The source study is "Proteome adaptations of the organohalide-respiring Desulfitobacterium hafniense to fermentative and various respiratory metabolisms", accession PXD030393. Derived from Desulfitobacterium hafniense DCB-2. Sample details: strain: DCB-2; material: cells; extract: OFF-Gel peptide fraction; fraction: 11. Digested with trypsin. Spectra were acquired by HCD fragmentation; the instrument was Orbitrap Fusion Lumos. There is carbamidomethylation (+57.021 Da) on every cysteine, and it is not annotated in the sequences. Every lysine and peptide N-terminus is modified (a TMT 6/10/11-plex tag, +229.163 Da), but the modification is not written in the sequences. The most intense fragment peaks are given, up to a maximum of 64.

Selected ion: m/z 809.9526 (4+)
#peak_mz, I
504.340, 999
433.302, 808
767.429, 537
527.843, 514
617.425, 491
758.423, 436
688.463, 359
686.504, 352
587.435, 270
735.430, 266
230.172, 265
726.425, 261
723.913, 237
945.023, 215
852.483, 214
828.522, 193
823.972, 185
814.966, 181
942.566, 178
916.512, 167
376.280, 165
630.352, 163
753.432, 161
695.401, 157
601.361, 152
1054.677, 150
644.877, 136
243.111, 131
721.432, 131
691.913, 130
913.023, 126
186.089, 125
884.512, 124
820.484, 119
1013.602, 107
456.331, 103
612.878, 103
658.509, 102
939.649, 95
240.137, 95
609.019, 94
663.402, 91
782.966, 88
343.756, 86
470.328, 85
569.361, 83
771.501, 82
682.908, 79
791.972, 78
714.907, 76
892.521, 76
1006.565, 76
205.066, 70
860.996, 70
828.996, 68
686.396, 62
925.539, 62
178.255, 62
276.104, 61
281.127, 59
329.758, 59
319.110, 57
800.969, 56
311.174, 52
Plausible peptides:
1. KVPGVDM[Oxidation]STGSLGQGLSAANGM[Oxidation]ALAGK (very strong, 99%)
Modifications: oxidation on M7 and oxidation on M22; Mass error: +9.3 ppm; Share of listed intensity explained: 76%; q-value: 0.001; Protein: Transketolase domain protein (Dhaf_4745, B8FYY8); Observed mass: 3235.781 Da; Residues the ladder does not order: P3-V5, L16-A19, G21-M22
Peak assignments: 376.280 -> y1; 433.302 -> y2; 504.340 -> y3; 617.425 -> y4; 688.463 -> y5; 892.521 -> y7; 1006.565 -> y8; 587.435 -> b1; 686.504 -> b2; 343.756 -> b2++; 939.649 -> b5; 470.328 -> b5++; 1054.677 -> b6; 527.843 -> b6++; 601.361 -> b7++; 644.877 -> b8++; 695.401 -> b9++; 723.913 -> b10++; 767.429 -> b11++; 823.972 -> b12++; 852.483 -> b13++; 916.512 -> b14++; 945.023 -> b15++; 771.501 -> y6-CH4SO; 828.522 -> y7-CH4SO; 942.566 -> y8-CH4SO; 1013.602 -> y9-CH4SO; 686.396 -> b9-H2O++; 714.907 -> b10-H2O++; 758.423 -> b11-H2O++; 814.966 -> b12-H2O++; 658.509 -> a2; 186.089 -> int. GQ; 205.066 -> int. GM[Oxidation]; 243.111 -> int. GQG; 276.104 -> int. GM[Oxidation]A; 319.110 -> int. NGM[Oxidation]; 230.172 -> whole tag